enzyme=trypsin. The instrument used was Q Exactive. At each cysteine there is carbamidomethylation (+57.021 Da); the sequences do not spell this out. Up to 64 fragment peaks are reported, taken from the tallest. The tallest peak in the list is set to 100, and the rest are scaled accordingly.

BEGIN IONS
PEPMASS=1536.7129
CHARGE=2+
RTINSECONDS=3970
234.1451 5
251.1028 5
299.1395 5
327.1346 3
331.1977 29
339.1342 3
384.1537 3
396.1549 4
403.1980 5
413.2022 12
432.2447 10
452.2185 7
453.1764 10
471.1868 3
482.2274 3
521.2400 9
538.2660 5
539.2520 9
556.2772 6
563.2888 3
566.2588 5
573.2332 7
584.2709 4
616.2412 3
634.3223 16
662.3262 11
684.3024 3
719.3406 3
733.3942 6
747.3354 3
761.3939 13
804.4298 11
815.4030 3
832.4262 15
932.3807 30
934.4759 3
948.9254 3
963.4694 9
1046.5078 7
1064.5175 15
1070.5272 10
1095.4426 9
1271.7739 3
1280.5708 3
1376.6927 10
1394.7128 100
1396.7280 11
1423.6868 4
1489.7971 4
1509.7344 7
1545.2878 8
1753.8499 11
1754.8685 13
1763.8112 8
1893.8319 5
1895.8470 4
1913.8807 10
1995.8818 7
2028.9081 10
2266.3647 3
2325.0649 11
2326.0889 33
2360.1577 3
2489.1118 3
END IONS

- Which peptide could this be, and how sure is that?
  YGLSYYPSLDCPFDPNLHEAVAMTPSK [0.99]

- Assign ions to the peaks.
  1394.7128 → y(13)
2326.0889 → y(21)
331.1977 → y(3)
634.3223 → y(6)
413.2022 → int(PSLD)
662.3262 → int(PNLHEA)
1753.8499 → y(16)
804.4298 → y(8)
2028.9081 → y(18)
1070.5272 → y(10)
1376.6927 → y(13)-H2O
432.2447 → y(4)
1913.8807 → y(17)
573.2332 → int(PSLDC)
1509.7344 → y(14)
733.3942 → y(7)
556.2772 → a(5)
403.1980 → b(4)-H2O
566.2588 → b(5)-H2O
299.1395 → int(YY-CO)
251.1028 → int(SY)
234.1451 → y(2)
584.2709 → b(5)
1895.8470 → y(17)-H2O
719.3406 → a(6)
747.3354 → b(6)
948.9254 → y(17)-NH3++
563.2888 → y(5)
327.1346 → int(YY)
2489.1118 → y(22)

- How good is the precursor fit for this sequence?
  Calculated m/z: 1536.7095; error: +2.2 ppm.

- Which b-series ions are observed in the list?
  b5 and b6.